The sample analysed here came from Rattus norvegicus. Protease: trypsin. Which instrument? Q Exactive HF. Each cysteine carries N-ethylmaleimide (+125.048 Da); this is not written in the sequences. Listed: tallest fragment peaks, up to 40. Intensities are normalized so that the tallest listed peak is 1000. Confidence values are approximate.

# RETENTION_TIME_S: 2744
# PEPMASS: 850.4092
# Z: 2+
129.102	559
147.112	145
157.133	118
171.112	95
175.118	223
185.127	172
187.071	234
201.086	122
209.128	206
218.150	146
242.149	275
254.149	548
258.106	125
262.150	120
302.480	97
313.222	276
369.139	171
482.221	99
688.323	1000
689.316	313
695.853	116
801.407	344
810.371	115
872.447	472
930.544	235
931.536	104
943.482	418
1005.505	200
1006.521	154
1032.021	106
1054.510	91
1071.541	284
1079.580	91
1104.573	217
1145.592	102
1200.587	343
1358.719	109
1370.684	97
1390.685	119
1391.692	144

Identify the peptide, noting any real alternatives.
* EAEGLEQAALPAEESR: 99%

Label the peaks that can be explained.
157.133 is int(AL-CO), 171.112 is int(GL), 175.118 is y1, 185.127 is int(AL), 187.071 is int(EG), 201.086 is b2, 258.106 is int(EQ), 262.150 is y2, 369.139 is b4-H2O, 482.221 is b5-H2O, 688.323 is y6, 801.407 is y7, 872.447 is y8, 943.482 is y9, 1054.510 is y10-NH3, 1071.541 is y10, 1200.587 is y11, 1370.684 is y13

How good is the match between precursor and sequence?
Taking 850.4103 as the calculated m/z, the error equals -1.3 ppm.

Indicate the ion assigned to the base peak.
The identity of the m/z 688.323 peak is y6: the last 6 residues (PAEESR), charge 1+.

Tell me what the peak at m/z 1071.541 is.
At m/z 1071.541: y10, corresponding to the last 10 residues (QAALPAEESR), charge 1+.

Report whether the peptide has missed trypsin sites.
Missed sites: 0.